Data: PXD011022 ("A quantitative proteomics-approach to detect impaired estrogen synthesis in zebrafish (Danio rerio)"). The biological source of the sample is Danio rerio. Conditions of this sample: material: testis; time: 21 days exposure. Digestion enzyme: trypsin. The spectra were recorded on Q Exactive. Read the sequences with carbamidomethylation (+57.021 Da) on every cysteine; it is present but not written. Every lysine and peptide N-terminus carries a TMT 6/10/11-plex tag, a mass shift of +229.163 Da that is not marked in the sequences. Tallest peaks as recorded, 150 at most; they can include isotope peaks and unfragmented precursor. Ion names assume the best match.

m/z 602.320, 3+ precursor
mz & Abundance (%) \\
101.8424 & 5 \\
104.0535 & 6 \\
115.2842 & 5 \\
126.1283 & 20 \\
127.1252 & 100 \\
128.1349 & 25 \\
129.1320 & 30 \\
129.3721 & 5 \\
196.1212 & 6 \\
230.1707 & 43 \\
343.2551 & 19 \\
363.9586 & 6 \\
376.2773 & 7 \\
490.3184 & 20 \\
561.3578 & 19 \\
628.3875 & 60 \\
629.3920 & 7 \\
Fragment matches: 104.0535 is immonium M, 126.1283 is reporter ion, 127.1252 is reporter ion, 128.1349 is reporter ion, 129.1320 is reporter ion, 230.1707 is whole tag, 343.2551 is b1, 376.2773 is y1, 490.3184 is y2, 561.3578 is y3, 628.3875 is b4, 629.3920 is b4 isotope
Possible sequences: {"ILGDPSADDMANK": "high, 90%"}
Modifications: only the fixed ones; Chemical formula: C71[13C]8H131N17[15N]2O26S; Bonds covered: 5 of 12; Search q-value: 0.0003; Source protein: Fast skeletal muscle myosin light polypeptide 3 (mylz3, Q9I8U7); Location: 52-64; Protein's organism: Danio rerio